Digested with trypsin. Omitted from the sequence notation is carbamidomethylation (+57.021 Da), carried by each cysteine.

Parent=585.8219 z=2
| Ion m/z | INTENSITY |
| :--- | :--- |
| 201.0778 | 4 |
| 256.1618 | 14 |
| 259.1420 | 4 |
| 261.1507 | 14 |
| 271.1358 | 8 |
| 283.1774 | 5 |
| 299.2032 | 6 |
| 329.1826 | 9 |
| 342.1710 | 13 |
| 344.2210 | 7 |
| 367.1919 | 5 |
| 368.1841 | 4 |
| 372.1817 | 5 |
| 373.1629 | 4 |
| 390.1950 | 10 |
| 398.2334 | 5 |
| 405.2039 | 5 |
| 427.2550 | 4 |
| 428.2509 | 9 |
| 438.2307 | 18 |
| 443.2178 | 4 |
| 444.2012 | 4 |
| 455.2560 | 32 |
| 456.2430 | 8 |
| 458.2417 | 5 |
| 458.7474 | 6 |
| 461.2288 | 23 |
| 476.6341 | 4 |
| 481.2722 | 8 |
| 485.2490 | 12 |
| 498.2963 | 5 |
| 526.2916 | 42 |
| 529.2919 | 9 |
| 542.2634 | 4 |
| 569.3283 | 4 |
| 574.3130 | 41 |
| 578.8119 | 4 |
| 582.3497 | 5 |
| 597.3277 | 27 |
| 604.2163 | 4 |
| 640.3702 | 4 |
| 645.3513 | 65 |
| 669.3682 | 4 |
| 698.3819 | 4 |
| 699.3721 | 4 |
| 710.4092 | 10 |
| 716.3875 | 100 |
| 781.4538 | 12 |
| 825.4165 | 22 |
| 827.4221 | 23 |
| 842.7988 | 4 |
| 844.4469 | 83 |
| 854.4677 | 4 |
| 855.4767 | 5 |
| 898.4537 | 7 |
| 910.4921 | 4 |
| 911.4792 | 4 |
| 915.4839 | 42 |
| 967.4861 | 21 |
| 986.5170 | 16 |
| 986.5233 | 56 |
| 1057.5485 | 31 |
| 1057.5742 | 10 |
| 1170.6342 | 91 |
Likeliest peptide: LAAAQAAIAEKN
Conf.: secure
Mods: none; Chemical formula: C50H87N15O17; Theoretical neutral mass: 1169.6404 Da; Error: -9.6 ppm; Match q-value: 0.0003; Peptide ends: one end was not made by the enzyme; Residues the ladder does not order: K11-N12
Fragment assignments:
y7 716.39
precursor 1170.63
y8 844.45
y6 645.35
y10 986.52
b6 526.29
y9 915.48
y5 574.31
b5 455.26
b7 597.33
y8-NH3 827.42
y4 461.23
b5-NH3 438.23
b3 256.16
y2 261.15
y10-NH3++ 485.25
b9 781.45
y3 390.20
b8 710.41
y11 1057.57
y11++ 529.29
internal AAQ 271.14
y9-NH3 898.45
y3-H2O 372.18
y9++ 458.24
a6 498.30
y4-NH3 444.20
b10 910.49
y7-H2O 698.38
y4-H2O 443.22
y3-NH3 373.16
y7-NH3 699.37